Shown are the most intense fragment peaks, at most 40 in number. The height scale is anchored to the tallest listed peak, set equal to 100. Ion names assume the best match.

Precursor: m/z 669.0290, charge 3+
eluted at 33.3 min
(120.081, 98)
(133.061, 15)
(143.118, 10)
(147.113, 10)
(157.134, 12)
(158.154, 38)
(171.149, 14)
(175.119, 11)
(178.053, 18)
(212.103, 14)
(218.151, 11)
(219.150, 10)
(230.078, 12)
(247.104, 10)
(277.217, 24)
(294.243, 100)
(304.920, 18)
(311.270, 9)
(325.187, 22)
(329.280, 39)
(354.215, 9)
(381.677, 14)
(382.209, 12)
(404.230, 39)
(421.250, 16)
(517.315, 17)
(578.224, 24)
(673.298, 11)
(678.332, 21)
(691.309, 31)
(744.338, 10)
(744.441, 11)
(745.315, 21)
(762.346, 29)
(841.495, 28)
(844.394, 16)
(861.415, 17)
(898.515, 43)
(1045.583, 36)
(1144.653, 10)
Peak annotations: 147.113 (y1 +K); 218.151 (y2 +A); 404.230 (y3 +W); 517.315 (y4 +L); 744.441 (y6 +NL); 841.495 (y7 +P); 421.250 (y7++); 898.515 (y8 +G); 1045.583 (y9 +F); 1144.653 (y10 +V); 578.224 (b5); 691.309 (b6 +L); 762.346 (b7 +A); 861.415 (b8 +V); 673.298 (b6-H2O); 744.338 (b7-H2O); 745.315 (b7-NH3); 844.394 (b8-NH3); 212.103 (PN internal); 325.187 (PNL internal); 382.209 (GPNL internal); 120.081 (imm F)
First choice: M[+15.9949]TNTNLAVVFGPNLLWAK 90%
PTMs: oxidation on M1
Calculated mass: 2004.0503 Da
Cleavages seen: 12 of 17
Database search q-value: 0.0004
Neutral mass: 2004.065 Da
Residues the ladder does not order: M1-N5, N13-L14

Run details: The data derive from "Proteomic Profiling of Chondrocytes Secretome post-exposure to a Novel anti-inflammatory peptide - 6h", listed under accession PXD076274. This one is from Homo sapiens. Sample conditions: strain: SW1353. The protease here was trypsin. Instrument: Q Exactive HF.